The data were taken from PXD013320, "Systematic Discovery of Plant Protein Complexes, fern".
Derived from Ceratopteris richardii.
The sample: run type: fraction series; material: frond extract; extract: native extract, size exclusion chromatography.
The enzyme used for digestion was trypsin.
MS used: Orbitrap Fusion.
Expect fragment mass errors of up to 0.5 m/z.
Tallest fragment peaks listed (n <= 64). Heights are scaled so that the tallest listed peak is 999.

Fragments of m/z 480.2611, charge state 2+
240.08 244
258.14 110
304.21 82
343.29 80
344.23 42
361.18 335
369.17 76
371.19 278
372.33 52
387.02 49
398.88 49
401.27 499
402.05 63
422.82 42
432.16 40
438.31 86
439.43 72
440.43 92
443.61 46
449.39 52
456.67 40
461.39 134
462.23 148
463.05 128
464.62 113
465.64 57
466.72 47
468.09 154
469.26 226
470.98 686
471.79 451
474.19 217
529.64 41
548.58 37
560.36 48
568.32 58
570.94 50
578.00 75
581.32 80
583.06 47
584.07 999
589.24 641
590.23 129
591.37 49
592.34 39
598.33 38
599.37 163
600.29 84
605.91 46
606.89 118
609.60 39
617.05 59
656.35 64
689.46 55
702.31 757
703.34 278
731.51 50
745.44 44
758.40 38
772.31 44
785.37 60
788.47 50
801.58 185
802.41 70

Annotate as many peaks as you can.
240.08 [b3-18], 258.14 [b3], 304.21 [y2], 361.18 [y3], 371.19 [b4], 372.33 [b4 isotope], 401.27 [y7^2+], 470.98 [prec-18^2+], 474.19 [y4], 581.32 [b6-18], 589.24 [y5], 590.23 [y5 isotope], 599.37 [b6], 600.29 [b6 isotope], 656.35 [b7], 702.31 [y6], 703.34 [y6 isotope], 785.37 [b8], 801.58 [y7], 802.41 [y7 isotope]

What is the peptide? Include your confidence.
GTVLDLGER (prob. 0.99)

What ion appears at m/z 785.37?
Ion: b8. m/z: 785.37. Corresponds to the first 8 residues (GTVLDLGE), charge 1+.

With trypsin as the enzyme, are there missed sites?
Zero missed sites.

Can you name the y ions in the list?
y2, y3, y4, y5, y6 and y7.